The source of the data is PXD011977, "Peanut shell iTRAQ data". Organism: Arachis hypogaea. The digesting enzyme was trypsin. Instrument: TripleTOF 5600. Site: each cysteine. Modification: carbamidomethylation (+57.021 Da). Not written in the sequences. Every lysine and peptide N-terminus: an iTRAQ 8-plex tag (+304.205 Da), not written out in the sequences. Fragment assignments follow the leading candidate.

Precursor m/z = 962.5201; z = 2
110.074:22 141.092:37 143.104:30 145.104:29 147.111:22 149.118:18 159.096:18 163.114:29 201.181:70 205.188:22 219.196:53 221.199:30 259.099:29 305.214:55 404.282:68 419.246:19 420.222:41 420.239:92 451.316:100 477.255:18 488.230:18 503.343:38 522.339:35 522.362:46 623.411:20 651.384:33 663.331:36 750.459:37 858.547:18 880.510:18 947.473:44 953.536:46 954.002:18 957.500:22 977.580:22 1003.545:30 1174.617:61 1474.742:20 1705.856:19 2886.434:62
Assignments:
- 451.316: y1
- 522.362: y2
- 651.384: y3
- 750.459: y4
- 977.580: y6
- 420.239: b1
- 477.255: b2
- 663.331: b3
- 947.473: b7
- 1174.617: b9
- 953.536: p-H2O^2+
- 954.002: p-NH3^2+
- 305.214: tag ion
Peptide: N(+0.98)GWGGVAQVVEAK
How sure: 98%
Chemical formula: C72[13C]14H138N22[15N]2O25
Precursor mass error: -21.8 ppm
Matched intensity: 42%
Cleavages seen: 8 of 12
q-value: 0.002
Order not fixed by the main ion series: G4-A7, Q8-V9